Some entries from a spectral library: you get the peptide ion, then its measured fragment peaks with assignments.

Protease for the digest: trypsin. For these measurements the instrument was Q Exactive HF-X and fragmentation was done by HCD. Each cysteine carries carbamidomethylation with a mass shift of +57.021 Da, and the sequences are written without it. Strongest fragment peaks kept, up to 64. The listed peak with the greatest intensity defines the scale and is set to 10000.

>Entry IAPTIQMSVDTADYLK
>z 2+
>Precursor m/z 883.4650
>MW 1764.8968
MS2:
peak 120.083 I=780
peak 129.104 I=2455 (y1-H2O)
peak 130.088 I=737 (y1-NH3)
peak 131.072 I=770
peak 133.088 I=8950
peak 136.078 I=1317 (imm Y)
peak 147.115 I=2150 (y1)
peak 157.136 I=983 (a2)
peak 171.115 I=2347
peak 177.115 I=2451
peak 181.100 I=1908
peak 183.152 I=1282
peak 185.131 I=954 (b2)
peak 199.111 I=2372
peak 199.183 I=2070
peak 200.142 I=1119
peak 201.127 I=1158
peak 211.147 I=1063
peak 227.179 I=1305
peak 242.154 I=894
peak 260.200 I=824 (y2)
peak 275.212 I=1108
peak 285.160 I=10000
peak 294.186 I=2103 (internal PTI-H2O)
peak 312.196 I=1024 (internal PTI)
peak 340.192 I=1514
peak 353.225 I=834
peak 365.225 I=958 (b4-H2O)
peak 370.250 I=4285
peak 396.230 I=720
peak 398.246 I=2412
peak 440.257 I=1990 (internal PTIQ)
peak 475.294 I=1346
peak 495.300 I=840
peak 571.302 I=983 (internal PTIQM)
peak 590.326 I=739
peak 645.274 I=933
peak 680.850 I=768
peak 710.378 I=1197 (y6)
peak 785.920 I=7119
peak 786.422 I=7959
peak 791.407 I=6221 (y14++)
peak 800.463 I=909
peak 825.410 I=1803 (y7)
peak 840.535 I=773
peak 842.463 I=1039 (b8)
peak 857.486 I=2244
peak 924.483 I=1105 (y8)
peak 927.995 I=1178
peak 958.536 I=2026
peak 976.529 I=790
peak 984.541 I=6392
peak 985.040 I=8472
peak 1011.515 I=3774 (y9)
peak 1142.554 I=3333 (y10)
peak 1144.612 I=868
peak 1231.652 I=1718
peak 1253.589 I=1591 (y11-NH3)
peak 1270.615 I=2566 (y11)
peak 1360.697 I=925
peak 1361.698 I=928
peak 1383.701 I=1174 (y12)
peak 1570.834 I=2676
peak 1581.821 I=737
END
Posterior probability: 99%